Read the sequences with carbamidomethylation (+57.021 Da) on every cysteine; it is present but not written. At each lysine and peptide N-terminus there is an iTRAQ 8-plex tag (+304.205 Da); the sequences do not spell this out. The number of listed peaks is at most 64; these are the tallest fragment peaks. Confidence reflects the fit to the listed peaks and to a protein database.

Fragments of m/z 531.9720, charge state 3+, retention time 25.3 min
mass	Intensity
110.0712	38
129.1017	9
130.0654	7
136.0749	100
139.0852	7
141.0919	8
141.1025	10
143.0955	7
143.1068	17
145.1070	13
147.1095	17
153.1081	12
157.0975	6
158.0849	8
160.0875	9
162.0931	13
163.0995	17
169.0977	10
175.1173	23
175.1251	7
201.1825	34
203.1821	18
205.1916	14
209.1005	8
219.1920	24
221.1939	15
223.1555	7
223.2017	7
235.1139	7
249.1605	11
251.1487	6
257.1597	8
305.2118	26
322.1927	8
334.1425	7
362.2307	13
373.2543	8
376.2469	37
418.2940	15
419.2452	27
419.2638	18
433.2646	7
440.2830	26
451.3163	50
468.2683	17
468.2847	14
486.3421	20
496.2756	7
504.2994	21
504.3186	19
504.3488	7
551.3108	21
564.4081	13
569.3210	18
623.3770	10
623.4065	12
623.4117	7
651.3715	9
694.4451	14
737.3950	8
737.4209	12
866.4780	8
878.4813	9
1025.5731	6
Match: YTPAYAHLVVR, probability 0.99
PTMs: only the fixed ones | Bonds covered: 8 of 10 | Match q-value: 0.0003 | From protein: Peroxisomal targeting signal 1 receptor (PEX5, A0ABI7YWV8) | Protein's organism: Felis catus | Observed mass: 1592.894 Da | Residues the ladder does not order: P3-A4
Annotated peaks:
136.0749 Imm-Y
110.0712 Imm-H
305.2118 cleaved tag
440.2830 a1
175.1173 y1
551.3108 b2-18
486.3421 y4
569.3210 b2
468.2683 b1
694.4451 y6
623.4065 y5
737.4209 b4
373.2543 y3
257.1597 y2-17
1025.5731 y9

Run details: Organism of origin: Felis catus. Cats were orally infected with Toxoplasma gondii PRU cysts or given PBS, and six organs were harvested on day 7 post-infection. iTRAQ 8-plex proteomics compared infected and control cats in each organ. Sample conditions: time: 7 days post-infection. The peptides result from digestion with trypsin. MS instrument: TripleTOF 5600.